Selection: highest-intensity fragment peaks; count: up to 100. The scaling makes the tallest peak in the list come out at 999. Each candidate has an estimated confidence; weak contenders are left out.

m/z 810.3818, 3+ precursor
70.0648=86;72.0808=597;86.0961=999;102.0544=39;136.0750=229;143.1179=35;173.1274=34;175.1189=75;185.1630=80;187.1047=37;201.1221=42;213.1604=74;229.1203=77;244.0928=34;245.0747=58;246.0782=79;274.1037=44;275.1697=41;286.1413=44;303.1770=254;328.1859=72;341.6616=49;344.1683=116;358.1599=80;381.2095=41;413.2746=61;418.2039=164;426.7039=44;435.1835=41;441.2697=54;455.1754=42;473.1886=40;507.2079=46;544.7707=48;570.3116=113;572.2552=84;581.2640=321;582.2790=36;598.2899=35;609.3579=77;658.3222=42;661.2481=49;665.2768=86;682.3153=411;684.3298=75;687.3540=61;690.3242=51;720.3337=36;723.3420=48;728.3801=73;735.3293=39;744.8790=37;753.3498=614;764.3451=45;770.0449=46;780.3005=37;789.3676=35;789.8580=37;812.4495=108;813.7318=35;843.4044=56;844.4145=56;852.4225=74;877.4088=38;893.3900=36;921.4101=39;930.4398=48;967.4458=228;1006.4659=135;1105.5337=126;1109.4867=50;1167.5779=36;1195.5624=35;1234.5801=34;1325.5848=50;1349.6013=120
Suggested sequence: LVDLETGDYVEDIDVATYDQR 99%
Chemical formula: C105H161N25O41
Explained intensity: 75%
Cleavages seen: 18 of 20
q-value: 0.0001
Protein: Na(+)-translocating NADH-quinone reductase subunit C (nqrC, G4STG1)
Species: Methylotuvimicrobium alcaliphilum
Interpreted peaks: [(175.1189, "y1"), (303.1770, "y2"), (418.2039, "y3"), (581.2640, "y4"), (682.3153, "y5"), (341.6616, "y5²⁺"), (753.3498, "y6"), (852.4225, "y7"), (967.4458, "y8"), (1195.5624, "y10"), (598.2899, "y10²⁺"), (213.1604, "b2"), (328.1859, "b3"), (441.2697, "b4"), (570.3116, "b5"), (728.3801, "b7"), (843.4044, "b8"), (1006.4659, "b9"), (1105.5337, "b10"), (1234.5801, "b11"), (1349.6013, "b12"), (665.2768, "y5-NH3"), (735.3293, "y6-H2O"), (921.4101, "y16-H2O²⁺"), (185.1630, "a2"), (413.2746, "a4"), (244.0928, "DQ internal"), (245.0747, "ED internal"), (274.1037, "TGD internal"), (286.1413, "DVA internal"), (358.1599, "DLE internal"), (435.1835, "GDYV internal"), (473.1886, "EDID internal"), (507.2079, "DYVE internal"), (72.0808, "immonium V"), (86.0961, "immonium L/I"), (102.0544, "immonium E"), (136.0750, "immonium Y"), (844.4145, "b8 13C")]

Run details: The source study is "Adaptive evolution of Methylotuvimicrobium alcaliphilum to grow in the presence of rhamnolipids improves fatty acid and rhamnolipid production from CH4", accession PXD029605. Sample: Methylotuvimicrobium alcaliphilum 20Z. Recorded for this sample: material: cells; medium: Pi medium with methane. Protein digestion was performed with trypsin. MS/MS acquired on 6550 iFunnel Q-TOF LC/MS.